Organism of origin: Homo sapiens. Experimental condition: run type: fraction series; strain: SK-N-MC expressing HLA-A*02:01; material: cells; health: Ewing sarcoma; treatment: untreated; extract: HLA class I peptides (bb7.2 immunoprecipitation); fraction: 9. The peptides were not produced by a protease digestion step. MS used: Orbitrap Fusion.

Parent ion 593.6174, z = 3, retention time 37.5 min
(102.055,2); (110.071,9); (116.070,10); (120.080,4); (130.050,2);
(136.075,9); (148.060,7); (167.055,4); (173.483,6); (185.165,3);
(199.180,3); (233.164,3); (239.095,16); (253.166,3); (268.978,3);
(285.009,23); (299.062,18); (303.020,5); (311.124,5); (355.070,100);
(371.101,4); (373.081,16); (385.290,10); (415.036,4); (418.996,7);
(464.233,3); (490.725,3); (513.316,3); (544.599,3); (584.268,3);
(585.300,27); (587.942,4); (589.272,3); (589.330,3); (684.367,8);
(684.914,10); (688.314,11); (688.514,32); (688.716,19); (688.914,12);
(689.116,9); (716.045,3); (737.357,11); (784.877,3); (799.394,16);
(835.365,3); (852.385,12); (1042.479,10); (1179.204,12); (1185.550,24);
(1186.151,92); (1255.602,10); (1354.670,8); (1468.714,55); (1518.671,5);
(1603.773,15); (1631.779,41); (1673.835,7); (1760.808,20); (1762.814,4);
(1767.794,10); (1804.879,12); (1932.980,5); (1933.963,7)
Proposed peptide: IREADVDQDGRVNYE - 99%
Modified residues: none; Formula: C73H115N23O29; Calculated mass: 1777.8231 Da; Share of listed intensity explained: 31%; From protein: Calmodulin-like protein 5 (CALML5, Q9NZT1); Residues: 123-137; Organism: Homo sapiens; Residues the ladder does not order: I1-D5, G10-R11
Interpreted peaks:
148.060 → y1
311.124 → y2
737.357 → y6
852.385 → y7
490.725 → y8(2+)
585.300 → b5
684.367 → b6
799.394 → b7
464.233 → b8(2+)
1042.479 → b9
1255.602 → b11
1354.670 → b12
1468.714 → b13
1631.779 → b14
130.050 → y1-18
835.365 → y7-17
253.166 → b2-17
1603.773 → a14
587.942 → precursor-17(3+)
102.055 → E immonium
136.075 → Y immonium